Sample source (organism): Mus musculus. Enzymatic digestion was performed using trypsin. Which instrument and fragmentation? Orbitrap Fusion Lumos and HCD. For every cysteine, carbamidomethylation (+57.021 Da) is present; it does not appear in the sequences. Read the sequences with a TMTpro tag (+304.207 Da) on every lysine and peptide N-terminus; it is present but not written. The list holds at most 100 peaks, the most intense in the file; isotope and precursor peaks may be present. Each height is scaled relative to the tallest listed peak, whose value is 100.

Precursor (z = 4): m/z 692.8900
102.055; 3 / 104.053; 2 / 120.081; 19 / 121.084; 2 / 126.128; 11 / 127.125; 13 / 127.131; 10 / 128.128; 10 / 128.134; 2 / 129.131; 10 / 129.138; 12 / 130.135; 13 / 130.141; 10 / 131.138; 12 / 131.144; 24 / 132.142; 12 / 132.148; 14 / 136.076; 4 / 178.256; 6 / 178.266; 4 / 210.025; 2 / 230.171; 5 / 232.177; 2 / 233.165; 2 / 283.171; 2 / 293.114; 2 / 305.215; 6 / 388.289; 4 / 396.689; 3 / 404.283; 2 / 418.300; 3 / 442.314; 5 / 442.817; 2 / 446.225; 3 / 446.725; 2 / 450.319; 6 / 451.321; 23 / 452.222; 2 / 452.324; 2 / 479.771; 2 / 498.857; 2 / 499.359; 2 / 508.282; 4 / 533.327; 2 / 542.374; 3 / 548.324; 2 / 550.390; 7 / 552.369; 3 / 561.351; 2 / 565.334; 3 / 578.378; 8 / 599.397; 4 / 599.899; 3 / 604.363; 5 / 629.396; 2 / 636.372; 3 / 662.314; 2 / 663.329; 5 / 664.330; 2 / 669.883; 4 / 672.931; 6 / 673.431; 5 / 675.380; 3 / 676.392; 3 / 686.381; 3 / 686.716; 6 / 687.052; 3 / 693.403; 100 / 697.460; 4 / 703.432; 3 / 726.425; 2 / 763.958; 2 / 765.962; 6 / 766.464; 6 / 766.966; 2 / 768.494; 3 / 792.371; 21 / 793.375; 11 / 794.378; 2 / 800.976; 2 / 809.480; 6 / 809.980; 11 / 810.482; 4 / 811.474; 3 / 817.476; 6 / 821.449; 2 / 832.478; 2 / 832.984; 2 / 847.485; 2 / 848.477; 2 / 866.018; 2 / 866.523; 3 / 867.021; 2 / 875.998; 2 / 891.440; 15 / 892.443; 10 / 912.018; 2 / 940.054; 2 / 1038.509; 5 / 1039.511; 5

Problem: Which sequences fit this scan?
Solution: {"DGGEEVFLSGEFNSLKK": "99%"}

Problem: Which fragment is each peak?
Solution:
102.055	Imm-E
120.081	Imm-F
121.084	Imm-F isotope
126.128	tag reporter
127.125	tag reporter
127.131	tag reporter
128.128	tag reporter
128.134	tag reporter
129.131	tag reporter
129.138	tag reporter
130.135	tag reporter
130.141	tag reporter
131.138	tag reporter
131.144	tag reporter
132.142	tag reporter
132.148	tag reporter
305.215	cleaved tag
442.314	y2 2+
442.817	y2 2+ isotope
451.321	y1
452.324	y1 isotope
498.857	y3 2+
499.359	y3 2+ isotope
542.374	y4 2+
599.397	y5 2+
599.899	y5 2+ isotope
663.329	b4
664.330	b4 isotope
672.931	y6 2+
673.431	y6 2+ isotope
765.962	y8 2+
766.464	y8 2+ isotope
766.966	y8 2+ 2nd isotope
792.371	b5
793.375	b5 isotope
794.378	b5 2nd isotope
809.480	y9 2+
809.980	y9 2+ isotope
810.482	y9 2+ 2nd isotope
866.018	y10 2+
866.523	y10 2+ isotope
867.021	y10 2+ 2nd isotope
891.440	b6
892.443	b6 isotope
1038.509	b7
1039.511	b7 isotope

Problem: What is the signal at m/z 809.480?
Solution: The peak at m/z 809.480 is the ion y9 2+, which here means the last 9 residues (SGEFNSLKK), charge 2+.